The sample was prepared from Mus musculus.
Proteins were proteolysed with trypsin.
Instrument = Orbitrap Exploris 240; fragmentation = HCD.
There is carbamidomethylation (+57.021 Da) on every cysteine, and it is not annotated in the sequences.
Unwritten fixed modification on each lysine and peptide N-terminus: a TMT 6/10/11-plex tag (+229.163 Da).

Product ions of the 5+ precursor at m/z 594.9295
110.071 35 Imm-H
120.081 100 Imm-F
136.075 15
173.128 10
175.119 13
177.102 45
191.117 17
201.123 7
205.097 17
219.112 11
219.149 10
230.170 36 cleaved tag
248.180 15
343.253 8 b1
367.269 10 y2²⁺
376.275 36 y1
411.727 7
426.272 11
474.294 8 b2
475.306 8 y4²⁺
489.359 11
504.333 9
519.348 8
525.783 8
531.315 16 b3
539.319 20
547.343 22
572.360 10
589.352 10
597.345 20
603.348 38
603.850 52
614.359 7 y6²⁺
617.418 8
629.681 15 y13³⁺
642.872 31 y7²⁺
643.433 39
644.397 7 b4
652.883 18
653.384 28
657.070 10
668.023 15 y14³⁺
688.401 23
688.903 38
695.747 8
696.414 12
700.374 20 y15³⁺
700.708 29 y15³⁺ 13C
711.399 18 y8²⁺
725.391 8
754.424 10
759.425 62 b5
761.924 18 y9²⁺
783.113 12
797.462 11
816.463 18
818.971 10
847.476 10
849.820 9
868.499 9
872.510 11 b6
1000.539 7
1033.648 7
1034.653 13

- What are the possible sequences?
  IMGLDLPDGGHLTHGFMTDKK, almost certain

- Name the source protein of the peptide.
  Serine hydroxymethyltransferase, cytosolic (Shmt1, P50431), residues 132 to 152.